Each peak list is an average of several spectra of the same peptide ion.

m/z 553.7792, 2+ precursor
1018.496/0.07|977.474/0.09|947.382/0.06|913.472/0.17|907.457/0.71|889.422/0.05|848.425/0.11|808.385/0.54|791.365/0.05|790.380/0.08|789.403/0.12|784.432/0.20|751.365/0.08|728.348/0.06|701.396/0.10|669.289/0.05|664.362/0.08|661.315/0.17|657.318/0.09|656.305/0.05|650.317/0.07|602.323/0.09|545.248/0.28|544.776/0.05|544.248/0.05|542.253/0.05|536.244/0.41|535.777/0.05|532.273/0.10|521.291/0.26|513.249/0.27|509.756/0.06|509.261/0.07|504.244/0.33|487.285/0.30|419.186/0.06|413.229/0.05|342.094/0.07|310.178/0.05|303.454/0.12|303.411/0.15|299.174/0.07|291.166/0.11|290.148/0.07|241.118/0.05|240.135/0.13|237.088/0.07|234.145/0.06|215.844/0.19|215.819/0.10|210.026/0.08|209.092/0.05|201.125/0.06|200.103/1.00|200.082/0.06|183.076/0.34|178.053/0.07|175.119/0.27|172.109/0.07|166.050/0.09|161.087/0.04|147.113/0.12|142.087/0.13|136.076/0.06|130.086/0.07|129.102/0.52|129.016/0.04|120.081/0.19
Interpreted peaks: 147.113 y1 +K, 234.145 y2 +S, 291.166 y3 +G, 487.285 y5 +PV, 650.317 y6 +M[+31.9898], 751.365 y7 +T, 808.385 y8 +G, 907.457 y9 +V, 200.103 b2 +AQ, 299.174 b3 +V, 129.102 y1-H2O, 130.086 y1-NH3, 790.380 y8-H2O, 791.365 y8-NH3, 1018.496 y10-NH3, 183.076 b2-NH3, 172.109 a2, 544.776 precursor-H2O++
Leading candidate: AQVGTM[+31.9898]PVGSK (prob. 0.99)
Molecular formula: C45H79N13O17S
Calculated mass: 1105.5438 Da
Intensity explained: 43%
Cleavages seen: 8 of 10
Taxon: Escherichia coli
Order taken from the database: A1-Q2, P7-V8

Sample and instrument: The sample originates from Escherichia coli. Fragmentation: HCD.